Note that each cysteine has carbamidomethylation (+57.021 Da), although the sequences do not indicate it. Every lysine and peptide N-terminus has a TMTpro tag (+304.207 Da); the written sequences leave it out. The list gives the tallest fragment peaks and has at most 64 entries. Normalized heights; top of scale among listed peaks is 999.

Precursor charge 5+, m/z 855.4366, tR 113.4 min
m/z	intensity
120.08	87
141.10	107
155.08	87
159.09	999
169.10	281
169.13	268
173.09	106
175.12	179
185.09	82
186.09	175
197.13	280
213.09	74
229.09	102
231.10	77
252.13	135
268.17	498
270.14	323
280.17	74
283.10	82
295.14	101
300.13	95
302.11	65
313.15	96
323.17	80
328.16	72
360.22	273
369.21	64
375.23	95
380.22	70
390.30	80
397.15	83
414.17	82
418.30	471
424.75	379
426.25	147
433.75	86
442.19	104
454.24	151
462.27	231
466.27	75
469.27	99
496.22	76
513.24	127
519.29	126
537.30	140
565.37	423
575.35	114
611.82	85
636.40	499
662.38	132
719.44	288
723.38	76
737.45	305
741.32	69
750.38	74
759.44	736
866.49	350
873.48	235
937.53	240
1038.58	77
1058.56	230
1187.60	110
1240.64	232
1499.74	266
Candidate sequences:
#1 LFATEATSDWLNANNVPATPVAWPSQEGQNPSLSSIR (prob. 99%)
Mods: only the fixed ones
Chemical formula: C183[13C]7H291N49[15N]2O61
Mass error: +1.3 ppm
Intensity explained: 85%
Bonds covered: 18 of 36
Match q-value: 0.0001
Protein match: Carbamoyl-phosphate synthase [ammonia], mitochondrial (Cps1, P07756)
Position in protein: 1388-1424
Protein's organism: Rattus norvegicus
Neutral mass: 4272.147 Da
Order not shown by the fragments: S8-D9, W10-W23, P24-Q26, G28-Q29, S35-I36
Annotated peaks:
120.08: imm(F)
141.10: int(PA-CO)
155.08: int(AT-H2O)
159.09: imm(W)
169.10: int(PA)
169.13: int(VP-CO)
173.09: int(AT)
175.12: y1
185.09: int(PS)
186.09: int(NA)
197.13: int(VP)
213.09: int(TE-H2O)
229.09: int(NN)
231.10: int(TE)
252.13: int(PAT-H2O)
268.17: int(VPA)
270.14: int(PAT)
295.14: int(PSQ-H2O)
300.13: int(NAN)
302.11: int(DW)
313.15: int(PSQ)
328.16: int(NNV)
369.21: int(VPAT)
375.23: y3
380.22: y7++
390.30: a1
414.17: int(NANN)
418.30: b1
442.19: int(PSQE)
454.24: int(PVAW)
462.27: y4
466.27: int(PATPV)
537.30: int(PATPVA)
565.37: b2
575.35: y5
636.40: b3
662.38: y6
719.44: b4-H2O
737.45: b4
750.38: y14++
759.44: y7
866.49: b5
873.48: y8
937.53: b6
1038.58: b7
1058.56: y10
1187.60: y11
1240.64: b9
1499.74: y14

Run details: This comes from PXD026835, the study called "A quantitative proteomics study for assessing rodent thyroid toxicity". Taxon: Rattus norvegicus. The protease used was trypsin. For these measurements the instrument was Q Exactive HF and fragmentation was done by HCD.